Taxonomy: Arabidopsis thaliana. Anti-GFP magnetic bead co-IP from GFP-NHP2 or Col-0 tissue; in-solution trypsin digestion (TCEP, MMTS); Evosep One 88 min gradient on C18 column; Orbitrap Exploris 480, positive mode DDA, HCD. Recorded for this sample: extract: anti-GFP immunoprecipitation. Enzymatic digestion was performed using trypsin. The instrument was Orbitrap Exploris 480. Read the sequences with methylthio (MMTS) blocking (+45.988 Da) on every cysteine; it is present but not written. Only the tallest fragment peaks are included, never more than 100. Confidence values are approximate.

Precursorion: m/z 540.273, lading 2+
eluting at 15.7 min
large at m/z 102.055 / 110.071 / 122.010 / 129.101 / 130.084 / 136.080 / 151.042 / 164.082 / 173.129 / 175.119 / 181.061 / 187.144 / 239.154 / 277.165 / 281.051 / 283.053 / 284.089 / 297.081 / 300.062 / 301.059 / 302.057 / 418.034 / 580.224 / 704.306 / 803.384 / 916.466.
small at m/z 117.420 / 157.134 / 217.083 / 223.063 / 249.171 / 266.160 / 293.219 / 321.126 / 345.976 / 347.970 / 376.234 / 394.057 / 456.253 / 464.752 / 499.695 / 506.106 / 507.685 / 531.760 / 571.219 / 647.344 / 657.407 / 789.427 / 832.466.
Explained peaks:
y(1)	175.12
y(5)	704.31
y(6)	803.38
y(7)	916.47
b(1)	164.08
b(2)	277.17
b(3)	376.23
a(2)	249.17
prec-NH3++	531.76
immonium H	110.07
First choice: [Delta:H(2)C(2)]-HLVNHYDR
ID confidence: likely, 75%
Neutral mass: 1078.531 Da